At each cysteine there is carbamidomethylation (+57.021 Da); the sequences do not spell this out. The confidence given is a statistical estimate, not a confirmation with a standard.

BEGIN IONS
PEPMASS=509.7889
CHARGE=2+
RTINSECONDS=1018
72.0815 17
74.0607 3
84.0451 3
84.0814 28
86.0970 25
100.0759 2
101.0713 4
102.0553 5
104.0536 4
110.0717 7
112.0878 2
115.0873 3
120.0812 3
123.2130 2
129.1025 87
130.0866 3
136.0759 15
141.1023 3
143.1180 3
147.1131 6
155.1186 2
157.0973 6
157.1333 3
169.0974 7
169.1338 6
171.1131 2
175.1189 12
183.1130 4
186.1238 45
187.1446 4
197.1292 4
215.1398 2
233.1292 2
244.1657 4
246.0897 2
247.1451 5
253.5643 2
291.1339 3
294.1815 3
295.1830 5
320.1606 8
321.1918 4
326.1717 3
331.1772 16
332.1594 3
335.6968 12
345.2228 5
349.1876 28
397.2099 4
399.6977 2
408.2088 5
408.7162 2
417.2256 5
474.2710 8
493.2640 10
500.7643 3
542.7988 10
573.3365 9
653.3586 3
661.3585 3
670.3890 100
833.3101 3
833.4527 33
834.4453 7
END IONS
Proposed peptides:
1. GKYPVEAVR (0.99)
Formula: C46H75N13O13 | Calculated monoisotopic mass: 1017.5607 Da | Intensity explained: 60% | Cleavages seen: 6 of 8 | From protein: Pyruvate kinase (pyk, B0M9Z8) | Residues: 325-333 | Organism: Anaerostipes caccae | Neutral mass: 1017.563 Da | Residues the ladder does not order: G1-K2, A7-V8
Fragment matches:
175.1189,y1+
345.2228,y3+
474.2710,y4+
573.3365,y5+
670.3890,y6+
335.6968,y6++
833.4527,y7+
417.2256,y7++
186.1238,b2+
349.1876,b3+
653.3586,y6-NH3+
408.7162,y7-NH3++
169.0974,b2-NH3+
331.1772,b3-H2O+
332.1594,b3-NH3+
321.1918,a3+
143.1180,internal-AV-CO
169.1338,internal-PV-CO
171.1131,internal-AV
197.1292,internal-PV
326.1717,internal-PVE
397.2099,internal-PVEA
72.0815,V immonium
84.0451,E-H2O immonium
84.0814,K-NH3 immonium
102.0553,E immonium
112.0878,R-NH3 immonium
136.0759,Y immonium

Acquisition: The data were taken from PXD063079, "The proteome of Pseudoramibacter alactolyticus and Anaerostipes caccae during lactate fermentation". Organisms in this study: Anaerostipes caccae and Pseudoramibacter alactolyticus. Conditions of this sample: material: cells; time: mid-exponential phase. The digestion used trypsin. Acquisition: HCD on Q Exactive.